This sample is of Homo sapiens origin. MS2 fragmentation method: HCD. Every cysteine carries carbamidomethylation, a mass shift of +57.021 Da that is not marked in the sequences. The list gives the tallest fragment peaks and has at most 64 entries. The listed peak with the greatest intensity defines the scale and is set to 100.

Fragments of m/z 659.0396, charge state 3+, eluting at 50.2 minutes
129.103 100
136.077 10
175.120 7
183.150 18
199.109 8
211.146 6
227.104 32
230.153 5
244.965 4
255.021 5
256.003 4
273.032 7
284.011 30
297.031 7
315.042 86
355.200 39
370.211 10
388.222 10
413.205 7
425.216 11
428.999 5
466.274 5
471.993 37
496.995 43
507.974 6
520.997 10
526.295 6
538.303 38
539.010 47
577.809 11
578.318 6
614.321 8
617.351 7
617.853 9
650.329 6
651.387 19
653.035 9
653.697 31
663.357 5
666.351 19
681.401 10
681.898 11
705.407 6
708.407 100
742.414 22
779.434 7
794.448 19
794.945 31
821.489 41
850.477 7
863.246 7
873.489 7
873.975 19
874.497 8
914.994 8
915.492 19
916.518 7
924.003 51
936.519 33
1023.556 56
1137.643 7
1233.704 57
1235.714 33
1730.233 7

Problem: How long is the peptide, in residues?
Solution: Residue count: 18.

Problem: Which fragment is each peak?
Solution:
175.120 y1+ +R
425.216 y3+ +SY
538.303 y4+ +L
651.387 y5+ +L
708.407 y6+ +G
821.489 y7+ +L
936.519 y8+ +D
1023.556 y9+ +S
1233.704 y11+ +PL
617.351 y11++
681.401 y12++ +K
794.448 y14++ +PE
873.489 y16++ +GT
924.003 y17++ +T
230.153 b2+ +KT
388.222 b4+ +GT
614.321 b6+ +PE
742.414 b7+ +K
577.809 b11++
914.994 y17-H2O++
915.492 y17-NH3++
370.211 b4-H2O+
653.035 p-H2O+++
183.150 int. PL-CO
199.109 int. TP
211.146 int. PL
227.104 int. PE
355.200 int. PEK
413.205 int. PLSD
526.295 int. PLSDL
136.077 Y immonium
617.853 y11++ iso1
681.898 y12++ iso1
794.945 y14++ iso1

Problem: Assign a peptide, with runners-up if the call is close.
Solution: KTGTPEKPLSDLGLLSYR
Assignment confidence: 0.99

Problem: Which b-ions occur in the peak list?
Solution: b2, b4, b6, b7 and b11.

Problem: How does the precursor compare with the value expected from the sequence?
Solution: We calculate m/z 659.0335, so the error is +9.3 ppm.

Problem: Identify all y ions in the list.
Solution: y1, y3, y4, y5, y6, y7, y8, y9, y11, y12, y14, y16 and y17.

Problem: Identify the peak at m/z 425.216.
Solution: That's y3+ at m/z 425.216, in other words the last 3 residues (SYR), charge 1+.